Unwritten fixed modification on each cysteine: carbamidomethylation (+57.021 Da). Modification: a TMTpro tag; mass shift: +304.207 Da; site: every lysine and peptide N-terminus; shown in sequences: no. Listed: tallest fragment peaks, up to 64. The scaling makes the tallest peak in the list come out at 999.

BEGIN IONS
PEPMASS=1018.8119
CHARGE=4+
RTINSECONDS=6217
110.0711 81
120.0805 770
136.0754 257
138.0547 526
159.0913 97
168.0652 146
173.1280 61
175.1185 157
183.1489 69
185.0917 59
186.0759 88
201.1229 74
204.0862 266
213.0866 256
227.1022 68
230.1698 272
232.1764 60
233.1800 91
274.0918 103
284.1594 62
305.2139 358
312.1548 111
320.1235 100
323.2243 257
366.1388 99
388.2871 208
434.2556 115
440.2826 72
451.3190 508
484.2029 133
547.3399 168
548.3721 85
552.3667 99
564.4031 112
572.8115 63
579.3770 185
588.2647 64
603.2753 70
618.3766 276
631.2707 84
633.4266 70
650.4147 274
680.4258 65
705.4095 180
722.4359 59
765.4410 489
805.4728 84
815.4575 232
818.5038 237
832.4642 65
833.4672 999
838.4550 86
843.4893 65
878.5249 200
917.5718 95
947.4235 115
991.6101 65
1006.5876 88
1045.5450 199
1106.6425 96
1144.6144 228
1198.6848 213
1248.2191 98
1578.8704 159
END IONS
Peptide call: ELASQPDVDGFLVGGASLKPEFVDIIN[+0.9840]AKQ isolated at M+1
Confidence: more likely than not
Observed mass: 4071.218 Da (M+1 peak)
Peaks accounted for: 833.4672 b5; 120.0805 immonium F; 765.4410 y4; 305.2139 cleaved tag; 618.3766 b3; 650.4147 y3; 213.0866 PD internal; 815.4575 b5-H2O; 1144.6144 b8; 1198.6848 y17++; 878.5249 y5; 1045.5450 b7; 579.3770 y2; 705.4095 b4; 547.3399 b2; 1578.8704 y11; 484.2029 PDVDG internal; 434.2556 b1; 312.1548 PDV internal; 320.1235 DGF internal; 1248.2191 y18++; 1106.6425 y7; 805.4728 a5; 631.2707 PDVDGF internal; 201.1229 SL internal; 633.4266 SLK internal; 227.1022 PE internal; 991.6101 y6; 588.2647 PEFVD internal; 173.1280 SL-CO internal; 185.0917 PD-CO internal

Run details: The sample was prepared from Homo sapiens. Proteins were digested with trypsin. Instrument: Orbitrap Exploris 480 (fragmentation by HCD).